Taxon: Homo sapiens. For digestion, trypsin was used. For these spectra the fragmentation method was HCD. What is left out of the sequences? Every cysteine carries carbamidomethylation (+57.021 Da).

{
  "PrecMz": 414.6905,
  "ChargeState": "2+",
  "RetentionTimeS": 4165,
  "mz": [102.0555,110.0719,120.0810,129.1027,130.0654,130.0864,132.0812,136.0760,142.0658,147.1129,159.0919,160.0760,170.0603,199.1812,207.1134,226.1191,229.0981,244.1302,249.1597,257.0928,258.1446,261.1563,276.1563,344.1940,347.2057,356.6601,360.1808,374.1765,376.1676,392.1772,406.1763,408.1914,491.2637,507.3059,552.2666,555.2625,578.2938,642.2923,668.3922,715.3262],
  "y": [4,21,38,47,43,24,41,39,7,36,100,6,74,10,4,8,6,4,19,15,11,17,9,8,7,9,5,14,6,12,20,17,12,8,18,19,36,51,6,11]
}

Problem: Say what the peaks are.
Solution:
- 147.1129: y1 +K
- 261.1563: y2 +N
- 408.1914: y3 +M(ox)
- 555.2625: y4 +F
- 642.2923: y5 +S
- 129.1027: y1-18
- 130.0864: y1-17
- 244.1302: y2-17
- 344.1940: y3-64
- 491.2637: y4-64
- 578.2938: y5-64
- 406.1763: prec-17^2+
- 120.0810: immonium F
- 159.0919: immonium W

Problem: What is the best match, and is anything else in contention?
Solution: WSFM(ox)NK 99%

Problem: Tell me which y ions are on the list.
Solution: y1, y2, y3, y4 and y5.

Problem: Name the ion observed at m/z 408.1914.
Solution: The peak at m/z 408.1914 is y3: the last 3 residues (MNK), charge 1+.